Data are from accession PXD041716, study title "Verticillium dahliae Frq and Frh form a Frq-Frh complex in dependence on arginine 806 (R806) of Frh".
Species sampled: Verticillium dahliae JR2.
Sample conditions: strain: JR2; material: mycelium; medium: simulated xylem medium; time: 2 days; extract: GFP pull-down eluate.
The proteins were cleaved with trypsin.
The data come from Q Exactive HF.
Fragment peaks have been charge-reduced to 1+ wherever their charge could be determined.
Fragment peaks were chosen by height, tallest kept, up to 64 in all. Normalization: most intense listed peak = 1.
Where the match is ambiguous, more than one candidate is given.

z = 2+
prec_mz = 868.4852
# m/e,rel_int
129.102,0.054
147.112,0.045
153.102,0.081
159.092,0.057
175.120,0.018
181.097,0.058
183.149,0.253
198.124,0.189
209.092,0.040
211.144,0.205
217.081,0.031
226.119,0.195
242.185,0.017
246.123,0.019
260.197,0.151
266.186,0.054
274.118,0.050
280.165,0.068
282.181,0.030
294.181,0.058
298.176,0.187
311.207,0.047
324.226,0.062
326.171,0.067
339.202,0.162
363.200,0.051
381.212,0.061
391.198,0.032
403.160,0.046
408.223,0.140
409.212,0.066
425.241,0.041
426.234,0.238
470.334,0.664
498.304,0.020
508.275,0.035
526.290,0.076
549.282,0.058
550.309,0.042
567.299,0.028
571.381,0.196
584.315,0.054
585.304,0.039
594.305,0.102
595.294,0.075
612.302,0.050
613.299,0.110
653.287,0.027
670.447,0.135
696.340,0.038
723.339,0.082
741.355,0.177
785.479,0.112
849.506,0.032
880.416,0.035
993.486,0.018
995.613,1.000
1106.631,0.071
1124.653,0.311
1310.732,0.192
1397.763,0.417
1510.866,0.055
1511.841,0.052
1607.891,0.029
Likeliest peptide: (+57.02)-APISWEPIDVTPILK
Estimated probability: 85%
Also possible: none
Modified residues: carbamidomethylation on the N-terminus
Calculated monoisotopic mass: 1734.9556 Da
Error: +0.1 ppm
Explained intensity: 81%
Backbone bonds with an ion: 12 of 14
Residues whose order the peaks leave open: P7-I8, P12-I13
Peak identities: y(9) (995.61); y(4) (470.33); y(12) (1397.76); y(10) (1124.65); internal PI-CO (183.15); b(4) (426.23); internal PI (211.14); y(5) (571.38); b(2) (226.12); y(11) (1310.73); a(2) (198.12); internal PIS (298.18); b(6) (741.36); b(3) (339.20); y(2) (260.20); b(4)-H2O (408.22); y(6) (670.45); y(7) (785.48); internal PISWE (613.30); b(5)-H2O (594.31); b(6)-H2O (723.34); internal PIS-H2O (280.17); internal PID (326.17); internal PIL (324.23); imm(W) (159.09); y(1)-H2O (129.10); internal SW (274.12); a(3) (311.21); internal SWE (403.16); y(1) (147.11); internal PIDV (425.24); y(14) (1607.89); y(9)^2 (498.30); internal SW-CO (246.12); y(2)-H2O (242.19)